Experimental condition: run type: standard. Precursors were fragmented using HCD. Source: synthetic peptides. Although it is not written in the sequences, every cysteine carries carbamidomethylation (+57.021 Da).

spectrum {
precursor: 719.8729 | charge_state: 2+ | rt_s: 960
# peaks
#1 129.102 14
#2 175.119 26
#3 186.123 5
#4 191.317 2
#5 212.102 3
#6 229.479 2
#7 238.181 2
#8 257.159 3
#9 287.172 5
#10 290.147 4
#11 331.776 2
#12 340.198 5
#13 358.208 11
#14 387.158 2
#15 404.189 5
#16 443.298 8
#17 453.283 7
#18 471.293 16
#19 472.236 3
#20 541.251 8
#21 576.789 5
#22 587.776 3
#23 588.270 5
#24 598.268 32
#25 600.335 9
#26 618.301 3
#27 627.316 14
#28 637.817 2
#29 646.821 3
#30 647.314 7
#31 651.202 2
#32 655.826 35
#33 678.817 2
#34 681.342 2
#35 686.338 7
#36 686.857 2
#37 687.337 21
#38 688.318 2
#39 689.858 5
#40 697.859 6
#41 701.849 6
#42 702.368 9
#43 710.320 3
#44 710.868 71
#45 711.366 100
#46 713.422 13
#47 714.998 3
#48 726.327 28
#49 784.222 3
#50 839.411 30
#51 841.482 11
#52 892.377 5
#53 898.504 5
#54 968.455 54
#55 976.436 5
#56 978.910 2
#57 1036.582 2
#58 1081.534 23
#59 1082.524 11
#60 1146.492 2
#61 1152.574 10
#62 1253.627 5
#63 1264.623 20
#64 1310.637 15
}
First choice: KGTAIELQGHNDR (0.99)
Modifications: none | Chemical formula: C59H99N21O21 | Intensity explained: 81% | Neutral mass: 1437.731 Da | Order not shown by the fragments: none
What each peak is: 175.119 (y1+) | 186.123 (b2+) | 287.172 (b3+) | 290.147 (y2+) | 340.198 (b4-H2O+) | 358.208 (b4+) | 387.158 (y3-NH3+) | 404.189 (y3+) | 443.298 (a5+) | 453.283 (b5-H2O+) | 471.293 (b5+) | 541.251 (y4+) | 576.789 (y10++) | 598.268 (y5+) | 600.335 (b6+) | 618.301 (y11-H2O++) | 627.316 (y11++) | 646.821 (y12-H2O++) | 647.314 (y12-NH3++) | 655.826 (y12++) | 710.868 (p-H2O++) | 711.366 (p-NH3++) | 713.422 (b7+) | 726.327 (y6+) | 839.411 (y7+) | 841.482 (b8+) | 898.504 (b9+) | 968.455 (y8+) | 1081.534 (y9+) | 1152.574 (y10+) | 1253.627 (y11+) | 1264.623 (b12+) | 1310.637 (y12+)